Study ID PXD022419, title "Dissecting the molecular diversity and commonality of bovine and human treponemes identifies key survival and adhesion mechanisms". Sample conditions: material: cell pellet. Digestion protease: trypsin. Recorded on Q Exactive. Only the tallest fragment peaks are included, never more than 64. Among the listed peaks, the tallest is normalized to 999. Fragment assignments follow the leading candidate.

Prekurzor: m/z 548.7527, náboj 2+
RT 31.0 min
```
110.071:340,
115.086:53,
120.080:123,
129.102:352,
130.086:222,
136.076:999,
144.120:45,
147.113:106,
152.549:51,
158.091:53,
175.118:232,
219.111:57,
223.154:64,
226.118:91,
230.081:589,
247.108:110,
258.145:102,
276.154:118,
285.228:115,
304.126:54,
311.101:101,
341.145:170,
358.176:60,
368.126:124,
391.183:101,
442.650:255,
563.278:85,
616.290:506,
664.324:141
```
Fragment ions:
147.11: y_1 +K
276.15: y_2 +E
391.18: y_3 +D
616.29: y_5 +PQ
311.10: b_2 +YM[+15.9949]
368.13: b_3 +G
129.10: y_1-H2O
130.09: y_1-NH3
258.15: y_2-H2O
247.11: b_2-CH4SO
304.13: b_3-CH4SO
226.12: internal PQ
341.15: internal PQD
136.08: immonium Y
Putative peptide: YM[+15.9949]GLPQDEK 0.99
Modifications: oxidation on M2
Chemical formula: C47H73N11O17S
Monoisotopic mass: 1095.4907 Da
Explained intensity: 58%
Residues the ladder does not order: Y1-M2, P5-Q6